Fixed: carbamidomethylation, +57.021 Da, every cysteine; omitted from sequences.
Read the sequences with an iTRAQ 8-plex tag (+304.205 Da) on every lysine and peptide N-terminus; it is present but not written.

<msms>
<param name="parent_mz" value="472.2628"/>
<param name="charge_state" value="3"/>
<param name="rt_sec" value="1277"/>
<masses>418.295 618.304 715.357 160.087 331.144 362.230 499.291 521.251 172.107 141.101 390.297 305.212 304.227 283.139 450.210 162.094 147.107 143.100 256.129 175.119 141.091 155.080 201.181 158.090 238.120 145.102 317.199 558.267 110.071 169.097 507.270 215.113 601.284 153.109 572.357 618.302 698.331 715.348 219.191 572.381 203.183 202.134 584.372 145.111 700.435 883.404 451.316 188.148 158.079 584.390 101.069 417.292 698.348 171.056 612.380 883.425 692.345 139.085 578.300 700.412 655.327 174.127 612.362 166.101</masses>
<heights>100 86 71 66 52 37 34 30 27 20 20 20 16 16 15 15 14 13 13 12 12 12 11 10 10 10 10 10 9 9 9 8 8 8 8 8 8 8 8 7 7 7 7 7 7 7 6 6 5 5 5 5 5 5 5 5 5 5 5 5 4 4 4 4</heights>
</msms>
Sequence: LPGQPPASMGR
How sure: 99%
Elemental formula: C54[13C]7H103N18[15N]O17S | Calculated mass: 1413.7705 Da | Intensity explained: 37% | Backbone bonds with an ion: 7 of 10 | Protein: Rab GDP dissociation inhibitor beta (Gdi2, Q61598) | Position in protein: 58-68 | Species: Mus musculus | Measured neutral mass: 1413.767 Da
Fragment annotation: y(1) +R (175.119); y(4) +SMG (450.210); y(5) +A (521.251); y(6) +P (618.302); y(7) +P (715.357); b(1) +L (418.295); b(3) +PG (572.381); b(4) +Q (700.435); y(1)-NH3 (158.090); y(2)-NH3 (215.113); y(6)-NH3 (601.284); y(7)-NH3 (698.331); y(9)-NH3 (883.404); a(1) (390.297); int(PAS-H2O) (238.120); int(PAS) (256.129); int(PGQ) (283.139); whole tag (305.212)

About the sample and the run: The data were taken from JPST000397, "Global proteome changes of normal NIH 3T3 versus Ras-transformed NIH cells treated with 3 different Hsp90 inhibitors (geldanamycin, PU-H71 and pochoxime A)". The origin of the sample is Mus musculus. Sample conditions: material: cultured fibroblast cells; time: 24 h treatment; medium: DMEM with 10% fetal bovine serum; mixed in run: normal NIH-3T3 and Ras-transformed NIH-3T3 cells treated with vehicle (DMSO), geldanamycin, PU-H71 or pochoxime A. Enzyme used for proteolysis: trypsin. Data acquired on TripleTOF 5600.